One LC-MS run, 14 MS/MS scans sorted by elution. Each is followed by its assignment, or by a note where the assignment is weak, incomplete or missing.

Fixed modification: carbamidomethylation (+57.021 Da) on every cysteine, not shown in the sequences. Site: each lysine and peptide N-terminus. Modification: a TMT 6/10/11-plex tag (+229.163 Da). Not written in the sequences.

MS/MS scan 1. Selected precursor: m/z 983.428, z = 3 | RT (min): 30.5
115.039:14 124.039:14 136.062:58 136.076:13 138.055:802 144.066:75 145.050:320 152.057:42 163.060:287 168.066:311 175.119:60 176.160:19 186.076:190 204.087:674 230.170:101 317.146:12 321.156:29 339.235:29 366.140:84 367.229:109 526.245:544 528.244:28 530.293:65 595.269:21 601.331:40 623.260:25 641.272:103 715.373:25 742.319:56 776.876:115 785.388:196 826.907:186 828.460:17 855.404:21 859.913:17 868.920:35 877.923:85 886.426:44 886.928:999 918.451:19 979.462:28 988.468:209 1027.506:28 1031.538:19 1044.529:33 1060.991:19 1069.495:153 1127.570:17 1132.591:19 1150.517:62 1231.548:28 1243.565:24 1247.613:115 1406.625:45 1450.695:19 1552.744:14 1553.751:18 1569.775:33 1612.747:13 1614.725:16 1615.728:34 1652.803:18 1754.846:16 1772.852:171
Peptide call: unknown

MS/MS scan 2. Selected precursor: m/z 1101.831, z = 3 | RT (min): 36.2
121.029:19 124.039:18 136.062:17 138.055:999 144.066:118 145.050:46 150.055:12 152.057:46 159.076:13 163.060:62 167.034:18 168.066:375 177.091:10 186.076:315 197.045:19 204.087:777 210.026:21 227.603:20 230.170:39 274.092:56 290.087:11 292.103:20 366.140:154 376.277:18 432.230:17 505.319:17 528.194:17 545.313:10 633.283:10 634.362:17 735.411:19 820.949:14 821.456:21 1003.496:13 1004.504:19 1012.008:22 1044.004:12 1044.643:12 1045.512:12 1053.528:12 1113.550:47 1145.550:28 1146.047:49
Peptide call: SDINCSVM(ox)EATEEK carrying about 1216 Da of N-glycan of unsettled composition (90%)
Matched peaks: [(138.06, "HexNAc fragment oxonium"), (204.09, "HexNAc oxonium"), (168.07, "HexNAc-2H2O oxonium"), (186.08, "HexNAc-H2O oxonium"), (366.14, "HexHexNAc oxonium"), (144.07, "HexNAc fragment oxonium"), (1146.05, "Y1^2 iso1"), (230.17, "intact tag"), (1145.55, "Y1^2"), (735.41, "y4"), (376.28, "y1"), (528.19, "Hex2HexNAc oxonium"), (432.23, "b2"), (505.32, "y2"), (634.36, "y3"), (1044.00, "Y0^2"), (545.31, "b3")]

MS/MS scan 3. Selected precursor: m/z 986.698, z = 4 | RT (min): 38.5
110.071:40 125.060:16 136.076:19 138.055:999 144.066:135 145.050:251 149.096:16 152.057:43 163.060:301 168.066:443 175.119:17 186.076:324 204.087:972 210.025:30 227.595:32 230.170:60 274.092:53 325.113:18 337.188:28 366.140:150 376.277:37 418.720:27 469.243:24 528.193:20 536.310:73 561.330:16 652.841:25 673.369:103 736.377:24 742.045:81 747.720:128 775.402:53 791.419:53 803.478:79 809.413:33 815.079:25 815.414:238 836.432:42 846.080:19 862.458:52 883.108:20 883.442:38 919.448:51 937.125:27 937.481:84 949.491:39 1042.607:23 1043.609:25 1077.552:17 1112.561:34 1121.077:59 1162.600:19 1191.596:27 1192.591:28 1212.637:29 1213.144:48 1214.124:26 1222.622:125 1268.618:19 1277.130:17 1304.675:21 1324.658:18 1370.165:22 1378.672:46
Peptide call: LMSTEASQNITYHCK with an N-glycan of about 1703 Da, composition not settled (90%)
Matched peaks: [(138.06, "HexNAc fragment oxonium"), (204.09, "HexNAc oxonium"), (168.07, "HexNAc-2H2O oxonium"), (186.08, "HexNAc-H2O oxonium"), (815.41, "Y1^3"), (366.14, "HexHexNAc oxonium"), (144.07, "HexNAc fragment oxonium"), (747.72, "Y0^3"), (1222.62, "Y1^2"), (673.37, "y3"), (937.48, "y5"), (536.31, "y2"), (230.17, "intact tag"), (1121.08, "Y0^2"), (791.42, "b5"), (862.46, "b6"), (836.43, "y4"), (110.07, "Imm-H"), (949.49, "b7"), (883.44, "Y2^3 iso1"), (376.28, "y1"), (337.19, "y3^2"), (1192.59, "b9 iso1"), (1191.60, "b9"), (418.72, "y4^2"), (937.13, "Y3^3"), (469.24, "y5^2"), (1304.68, "b10"), (528.19, "Hex2HexNAc oxonium"), (883.11, "Y2^3"), (136.08, "Imm-Y"), (1077.55, "b8"), (561.33, "b3")]

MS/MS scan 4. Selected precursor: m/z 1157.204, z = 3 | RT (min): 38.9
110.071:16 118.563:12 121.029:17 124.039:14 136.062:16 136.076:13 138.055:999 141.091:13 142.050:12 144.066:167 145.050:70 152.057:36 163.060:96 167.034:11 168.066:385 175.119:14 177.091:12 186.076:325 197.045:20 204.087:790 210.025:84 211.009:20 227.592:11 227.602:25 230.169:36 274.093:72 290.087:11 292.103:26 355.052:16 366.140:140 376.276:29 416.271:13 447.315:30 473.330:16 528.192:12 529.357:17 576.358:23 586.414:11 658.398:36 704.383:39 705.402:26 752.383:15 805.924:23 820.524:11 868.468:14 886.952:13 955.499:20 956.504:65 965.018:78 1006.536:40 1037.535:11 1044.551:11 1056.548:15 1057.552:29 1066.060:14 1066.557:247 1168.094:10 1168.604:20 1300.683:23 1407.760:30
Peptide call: SVLENTTSYEEAK with an N-glycan of about 1541 Da, composition not settled (90%)
Matched peaks: [(138.06, "HexNAc fragment oxonium"), (204.09, "HexNAc oxonium"), (168.07, "HexNAc-2H2O oxonium"), (186.08, "HexNAc-H2O oxonium"), (1066.56, "Y1^2"), (144.07, "HexNAc fragment oxonium"), (366.14, "HexHexNAc oxonium"), (965.02, "Y0^2"), (230.17, "intact tag"), (658.40, "b4"), (447.32, "y2"), (376.28, "y1"), (705.40, "y4"), (576.36, "y3"), (955.50, "y6"), (1168.60, "Y2^2 iso1"), (529.36, "b3"), (1056.55, "y7"), (868.47, "y5"), (416.27, "b2"), (136.08, "Imm-Y"), (528.19, "Hex2HexNAc oxonium"), (1044.55, "b8-NH3"), (1168.09, "Y2^2")]

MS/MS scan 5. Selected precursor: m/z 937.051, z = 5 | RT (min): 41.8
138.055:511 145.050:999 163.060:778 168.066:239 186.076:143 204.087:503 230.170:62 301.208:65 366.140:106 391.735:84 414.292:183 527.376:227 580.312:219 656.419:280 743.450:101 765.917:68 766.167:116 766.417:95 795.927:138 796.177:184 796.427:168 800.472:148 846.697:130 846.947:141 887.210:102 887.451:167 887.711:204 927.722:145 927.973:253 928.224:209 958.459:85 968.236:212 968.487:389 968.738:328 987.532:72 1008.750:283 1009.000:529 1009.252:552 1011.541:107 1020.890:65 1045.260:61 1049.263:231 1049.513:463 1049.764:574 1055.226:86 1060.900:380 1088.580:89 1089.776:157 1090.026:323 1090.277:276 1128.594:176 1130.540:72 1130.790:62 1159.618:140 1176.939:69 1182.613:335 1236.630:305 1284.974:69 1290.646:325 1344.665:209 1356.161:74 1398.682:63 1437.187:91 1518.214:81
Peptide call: AILESGSSNAPWAVKHPEEARNR, glycosylated (about 1703 Da of glycan, composition uncertain), taking the precursor as the M+1 isotope peak (90%)
Matched peaks: [(138.06, "HexNAc fragment oxonium"), (204.09, "HexNAc oxonium"), (968.49, "Y5^4 iso1"), (1060.90, "Y1^3"), (1182.61, "Y3^3"), (968.74, "Y5^4 iso2"), (1290.65, "Y5^3"), (1236.63, "Y4^3"), (656.42, "b4"), (927.97, "Y4^4 iso1"), (168.07, "HexNAc-2H2O oxonium"), (527.38, "b3"), (968.24, "Y5^4"), (928.22, "Y4^4 iso2"), (796.18, "Y1^4 iso1"), (414.29, "b2"), (1128.59, "Y2^3"), (796.43, "Y1^4 iso2"), (800.47, "b6"), (927.72, "Y4^4"), (186.08, "HexNAc-H2O oxonium"), (846.95, "Y2^4 iso1"), (1159.62, "b10"), (795.93, "Y1^4"), (846.70, "Y2^4"), (366.14, "HexHexNAc oxonium"), (887.21, "Y3^4"), (743.45, "b5"), (1088.58, "b9"), (301.21, "b1"), (230.17, "intact tag")]

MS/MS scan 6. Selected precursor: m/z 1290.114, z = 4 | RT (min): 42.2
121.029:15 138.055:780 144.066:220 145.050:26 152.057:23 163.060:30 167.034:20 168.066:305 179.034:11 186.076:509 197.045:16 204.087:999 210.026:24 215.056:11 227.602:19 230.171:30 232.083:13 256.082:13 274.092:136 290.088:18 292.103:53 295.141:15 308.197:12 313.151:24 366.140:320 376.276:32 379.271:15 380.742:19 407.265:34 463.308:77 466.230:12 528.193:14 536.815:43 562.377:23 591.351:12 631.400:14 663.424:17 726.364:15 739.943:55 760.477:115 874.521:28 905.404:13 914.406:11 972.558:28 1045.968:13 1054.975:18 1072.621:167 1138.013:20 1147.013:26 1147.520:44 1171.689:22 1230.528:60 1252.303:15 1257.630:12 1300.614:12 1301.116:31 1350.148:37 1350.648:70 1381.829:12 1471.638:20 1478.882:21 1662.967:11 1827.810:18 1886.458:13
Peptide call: EETHCTQDGPSPTTGPPSPSPPLVPTNPTVSK, carrying O-linked sugar of composition HexNAc3Hex3NeuAc1 (+1386.492 Da) at an undetermined site (90%)
Matched peaks: [(204.09, "HexNAc oxonium"), (138.06, "HexNAc fragment oxonium"), (186.08, "HexNAc-H2O oxonium"), (366.14, "HexHexNAc oxonium"), (168.07, "HexNAc-2H2O oxonium"), (144.07, "HexNAc fragment oxonium"), (1072.62, "y8"), (274.09, "NeuAc-H2O oxonium"), (760.48, "y5"), (463.31, "y2"), (1350.65, "b24^2 iso1"), (1230.53, "b8"), (739.94, "y12^2"), (292.10, "NeuAc oxonium"), (1147.52, "b20^2 iso1"), (536.82, "y8^2"), (1350.15, "b24^2"), (407.27, "int. PPLV"), (376.28, "y1"), (1301.12, "b23^2 iso1"), (230.17, "intact tag"), (972.56, "y17^2"), (874.52, "y6"), (1147.01, "b20^2"), (313.15, "int. PTN"), (562.38, "y3"), (1171.69, "y9"), (1478.88, "y12"), (1471.64, "b11"), (1138.01, "b20-H2O^2"), (380.74, "y5^2"), (1827.81, "b15"), (1054.98, "b18^2"), (663.42, "y4"), (726.36, "b4"), (295.14, "int. PTN-H2O"), (528.19, "Hex2HexNAc oxonium"), (905.40, "b15-H2O^2"), (1045.97, "b18-H2O^2"), (308.20, "int. PPL"), (1381.83, "y11"), (466.23, "int. PPSPS"), (591.35, "int. PSPPLV"), (1257.63, "Y0^3"), (1300.61, "b23^2"), (914.41, "b15^2"), (1662.97, "y14")]

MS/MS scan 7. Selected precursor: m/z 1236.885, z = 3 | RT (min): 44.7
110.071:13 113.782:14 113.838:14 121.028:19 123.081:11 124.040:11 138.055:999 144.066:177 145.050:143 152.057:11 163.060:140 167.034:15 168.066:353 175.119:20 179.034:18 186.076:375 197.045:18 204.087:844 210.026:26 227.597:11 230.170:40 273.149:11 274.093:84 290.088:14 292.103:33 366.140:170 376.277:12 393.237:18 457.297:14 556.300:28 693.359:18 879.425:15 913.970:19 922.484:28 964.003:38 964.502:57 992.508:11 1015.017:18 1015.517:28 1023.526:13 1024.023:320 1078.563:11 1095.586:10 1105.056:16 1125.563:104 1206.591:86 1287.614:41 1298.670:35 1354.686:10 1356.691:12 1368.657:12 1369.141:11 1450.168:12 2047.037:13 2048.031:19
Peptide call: YYHGELSYLNVTR with an N-glycan of about 1865 Da, composition not settled (90%)
Matched peaks: [(138.06, "HexNAc fragment oxonium"), (204.09, "HexNAc oxonium"), (186.08, "HexNAc-H2O oxonium"), (168.07, "HexNAc-2H2O oxonium"), (1024.02, "Y1^2"), (144.07, "HexNAc fragment oxonium"), (366.14, "HexHexNAc oxonium"), (1125.56, "Y2^2"), (1206.59, "Y3^2"), (1287.61, "Y4^2"), (230.17, "intact tag"), (556.30, "b2"), (922.48, "Y0^2"), (175.12, "y1"), (2048.03, "Y1 iso1"), (693.36, "b3"), (393.24, "b1"), (879.43, "b5"), (110.07, "Imm-H"), (2047.04, "Y1"), (1368.66, "Y5^2"), (992.51, "b6")]

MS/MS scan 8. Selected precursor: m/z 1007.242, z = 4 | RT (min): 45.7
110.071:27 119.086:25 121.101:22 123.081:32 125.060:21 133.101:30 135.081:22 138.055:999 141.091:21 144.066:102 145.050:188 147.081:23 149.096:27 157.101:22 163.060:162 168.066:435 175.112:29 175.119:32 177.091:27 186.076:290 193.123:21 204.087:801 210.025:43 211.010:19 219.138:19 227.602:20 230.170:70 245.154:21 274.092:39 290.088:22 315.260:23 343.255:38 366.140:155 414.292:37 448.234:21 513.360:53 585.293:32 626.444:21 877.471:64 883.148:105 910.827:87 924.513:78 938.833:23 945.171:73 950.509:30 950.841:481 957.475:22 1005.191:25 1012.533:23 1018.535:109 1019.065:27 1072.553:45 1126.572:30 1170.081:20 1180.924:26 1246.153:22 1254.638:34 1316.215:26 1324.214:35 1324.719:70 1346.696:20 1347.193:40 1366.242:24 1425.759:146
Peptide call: IAVISGCKNTTSAAMVHCLR carrying about 1379 Da of N-glycan of unsettled composition (90%)
Matched peaks: [(138.06, "HexNAc fragment oxonium"), (204.09, "HexNAc oxonium"), (950.84, "Y1^3"), (168.07, "HexNAc-2H2O oxonium"), (186.08, "HexNAc-H2O oxonium"), (366.14, "HexHexNAc oxonium"), (1425.76, "Y1^2"), (1018.54, "Y2^3"), (883.15, "Y0^3"), (144.07, "HexNAc fragment oxonium"), (230.17, "intact tag"), (1324.72, "Y0^2 iso1"), (513.36, "b3"), (1072.55, "Y3^3"), (343.26, "b1"), (414.29, "b2"), (1324.21, "Y0^2"), (175.12, "y1"), (585.29, "y4"), (1126.57, "Y4^3"), (110.07, "Imm-H"), (315.26, "a1"), (957.48, "y8"), (448.23, "y3"), (626.44, "b4")]

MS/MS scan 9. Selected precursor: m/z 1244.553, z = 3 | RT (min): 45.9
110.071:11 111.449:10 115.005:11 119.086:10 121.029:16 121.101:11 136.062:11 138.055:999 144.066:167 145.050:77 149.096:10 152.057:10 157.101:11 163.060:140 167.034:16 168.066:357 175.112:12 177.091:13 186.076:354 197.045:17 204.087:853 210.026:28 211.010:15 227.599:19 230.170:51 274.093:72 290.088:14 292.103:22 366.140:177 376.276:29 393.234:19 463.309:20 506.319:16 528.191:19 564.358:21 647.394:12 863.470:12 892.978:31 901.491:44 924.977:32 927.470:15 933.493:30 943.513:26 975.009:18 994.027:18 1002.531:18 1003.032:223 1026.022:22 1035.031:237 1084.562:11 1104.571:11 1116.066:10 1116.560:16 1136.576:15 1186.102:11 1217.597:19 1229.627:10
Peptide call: YLNFTASEM(ox)TSK plus an N-glycan near 1865 Da; its composition is open, taking the precursor as the M+1 isotope peak (90%)
Matched peaks: [(138.06, "HexNAc fragment oxonium"), (204.09, "HexNAc oxonium"), (168.07, "HexNAc-2H2O oxonium"), (186.08, "HexNAc-H2O oxonium"), (1035.03, "Y1^2"), (366.14, "HexHexNAc oxonium"), (144.07, "HexNAc fragment oxonium"), (230.17, "intact tag"), (933.49, "Y0^2"), (376.28, "y1"), (564.36, "y3"), (463.31, "y2"), (393.23, "b1"), (1217.60, "Y3^2"), (528.19, "Hex2HexNAc oxonium"), (506.32, "b2"), (927.47, "y6"), (1136.58, "Y2^2"), (647.39, "y4-CH4SO"), (863.47, "y6-CH4SO")]

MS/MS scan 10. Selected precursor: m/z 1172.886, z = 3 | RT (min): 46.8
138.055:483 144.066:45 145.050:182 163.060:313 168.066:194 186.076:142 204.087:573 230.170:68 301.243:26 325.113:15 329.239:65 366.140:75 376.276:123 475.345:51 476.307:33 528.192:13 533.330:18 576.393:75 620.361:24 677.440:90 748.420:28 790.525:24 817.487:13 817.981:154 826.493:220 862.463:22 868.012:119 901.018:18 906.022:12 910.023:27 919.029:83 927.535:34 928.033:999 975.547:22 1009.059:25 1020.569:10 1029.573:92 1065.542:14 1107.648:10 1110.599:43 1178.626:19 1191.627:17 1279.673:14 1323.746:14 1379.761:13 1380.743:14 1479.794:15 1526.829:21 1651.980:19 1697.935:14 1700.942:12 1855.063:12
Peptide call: VFGSQNLTTVK with an N-glycan of about 1865 Da, composition not settled (90%)
Matched peaks: [(928.03, "Y1^2"), (204.09, "HexNAc oxonium"), (138.06, "HexNAc fragment oxonium"), (826.49, "Y0^2"), (168.07, "HexNAc-2H2O oxonium"), (186.08, "HexNAc-H2O oxonium"), (376.28, "y1"), (1029.57, "Y2^2"), (677.44, "y4"), (576.39, "y3"), (366.14, "HexHexNAc oxonium"), (230.17, "intact tag"), (329.24, "b1"), (475.35, "y2"), (144.07, "HexNAc fragment oxonium"), (1110.60, "Y3^2"), (476.31, "b2"), (748.42, "b5"), (301.24, "a1"), (620.36, "b4"), (790.53, "y5"), (862.46, "b6"), (975.55, "b7"), (1651.98, "Y0"), (533.33, "b3"), (1191.63, "Y4^2"), (1323.75, "y10"), (528.19, "Hex2HexNAc oxonium"), (1855.06, "Y1")]

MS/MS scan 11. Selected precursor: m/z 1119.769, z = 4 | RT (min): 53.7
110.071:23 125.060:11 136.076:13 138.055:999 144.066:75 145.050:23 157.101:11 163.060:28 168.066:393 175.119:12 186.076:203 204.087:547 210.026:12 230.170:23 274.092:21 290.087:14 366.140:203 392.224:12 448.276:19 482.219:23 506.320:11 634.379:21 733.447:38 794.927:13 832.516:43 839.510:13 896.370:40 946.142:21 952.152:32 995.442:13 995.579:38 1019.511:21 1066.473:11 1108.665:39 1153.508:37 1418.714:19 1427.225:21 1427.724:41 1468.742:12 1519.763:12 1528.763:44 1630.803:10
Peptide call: YIQVVYLHNNNISAVGQNDFCR carrying about 1623 Da of N-glycan of unsettled composition (90%)
Matched peaks: [(138.06, "HexNAc fragment oxonium"), (204.09, "HexNAc oxonium"), (168.07, "HexNAc-2H2O oxonium"), (186.08, "HexNAc-H2O oxonium"), (366.14, "HexHexNAc oxonium"), (144.07, "HexNAc fragment oxonium"), (1528.76, "Y1^2"), (832.52, "b5"), (1427.72, "Y0^2 iso1"), (896.37, "y7"), (1108.67, "b7"), (733.45, "b4"), (995.58, "b6"), (1153.51, "y10"), (110.07, "Imm-H"), (230.17, "intact tag"), (482.22, "y3"), (634.38, "b3"), (1019.51, "Y1^3"), (1427.23, "Y0^2"), (136.08, "Imm-Y"), (995.44, "y8"), (175.12, "y1"), (506.32, "b2"), (1066.47, "y9")]

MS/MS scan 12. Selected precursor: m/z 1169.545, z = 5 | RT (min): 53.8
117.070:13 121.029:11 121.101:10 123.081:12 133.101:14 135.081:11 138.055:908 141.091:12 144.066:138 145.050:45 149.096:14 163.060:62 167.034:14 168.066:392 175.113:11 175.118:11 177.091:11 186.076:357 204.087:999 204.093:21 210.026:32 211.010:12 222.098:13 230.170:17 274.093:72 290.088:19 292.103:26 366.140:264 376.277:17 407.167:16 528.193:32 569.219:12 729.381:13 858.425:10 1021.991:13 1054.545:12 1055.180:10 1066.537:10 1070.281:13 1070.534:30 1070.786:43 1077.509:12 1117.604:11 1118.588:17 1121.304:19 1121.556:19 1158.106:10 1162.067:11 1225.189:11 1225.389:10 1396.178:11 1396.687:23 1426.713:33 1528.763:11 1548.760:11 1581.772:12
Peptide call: no peptide assigned

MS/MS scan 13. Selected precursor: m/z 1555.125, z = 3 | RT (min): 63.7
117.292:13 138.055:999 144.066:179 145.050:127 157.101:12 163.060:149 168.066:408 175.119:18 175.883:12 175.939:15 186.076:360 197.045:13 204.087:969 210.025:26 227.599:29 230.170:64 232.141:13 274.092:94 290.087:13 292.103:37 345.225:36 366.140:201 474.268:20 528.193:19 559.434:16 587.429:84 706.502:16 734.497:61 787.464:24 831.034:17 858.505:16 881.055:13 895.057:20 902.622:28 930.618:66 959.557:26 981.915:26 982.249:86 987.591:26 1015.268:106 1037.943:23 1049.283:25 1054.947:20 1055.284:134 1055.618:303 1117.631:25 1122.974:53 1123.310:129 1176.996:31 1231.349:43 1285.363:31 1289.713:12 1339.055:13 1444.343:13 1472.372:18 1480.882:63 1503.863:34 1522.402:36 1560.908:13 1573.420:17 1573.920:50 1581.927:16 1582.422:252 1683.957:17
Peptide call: KFPVPFQKENVTATLVELGR, glycosylated (about 1703 Da of glycan, composition uncertain) (90%)
Matched peaks: [(138.06, "HexNAc fragment oxonium"), (204.09, "HexNAc oxonium"), (168.07, "HexNAc-2H2O oxonium"), (186.08, "HexNAc-H2O oxonium"), (1055.62, "Y1^3 iso1"), (1582.42, "Y1^2"), (366.14, "HexHexNAc oxonium"), (144.07, "HexNAc fragment oxonium"), (1055.28, "Y1^3"), (1123.31, "Y2^3 iso1"), (587.43, "b1"), (930.62, "b4"), (230.17, "intact tag"), (1480.88, "Y0^2"), (734.50, "b2"), (1122.97, "Y2^3"), (345.23, "y3"), (1177.00, "Y3^3"), (902.62, "a4"), (987.59, "Y0^3"), (959.56, "y9"), (787.46, "y7"), (474.27, "y4"), (895.06, "b9^2"), (528.19, "Hex2HexNAc oxonium"), (175.12, "y1"), (1683.96, "Y2^2"), (706.50, "a2"), (858.51, "y8"), (559.43, "a1"), (232.14, "y2")]

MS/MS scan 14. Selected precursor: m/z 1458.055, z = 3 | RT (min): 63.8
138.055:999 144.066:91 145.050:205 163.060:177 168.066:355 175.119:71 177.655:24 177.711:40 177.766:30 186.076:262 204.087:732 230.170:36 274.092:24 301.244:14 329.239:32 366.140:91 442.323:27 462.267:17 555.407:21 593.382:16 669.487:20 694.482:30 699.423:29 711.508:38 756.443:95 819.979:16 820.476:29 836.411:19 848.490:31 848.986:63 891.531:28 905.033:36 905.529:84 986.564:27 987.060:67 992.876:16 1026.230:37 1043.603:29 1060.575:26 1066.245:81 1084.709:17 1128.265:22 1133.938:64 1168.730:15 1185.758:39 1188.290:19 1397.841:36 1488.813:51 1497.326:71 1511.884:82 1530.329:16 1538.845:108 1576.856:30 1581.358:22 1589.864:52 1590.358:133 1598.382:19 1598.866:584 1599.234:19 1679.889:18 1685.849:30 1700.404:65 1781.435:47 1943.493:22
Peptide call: unknown

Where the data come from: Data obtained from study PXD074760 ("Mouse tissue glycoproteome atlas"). Species sampled: Mus musculus. Recorded for this sample: strain: C57BL/6N; material: small intestine; extract: glycopeptide enriched (ZIC-HILIC); sex: 5 male and 5 female mice plus pooled reference in one TMT set. Protein cleavage by trypsin. Recorded with HCD fragmentation (instrument: Orbitrap Exploris 240).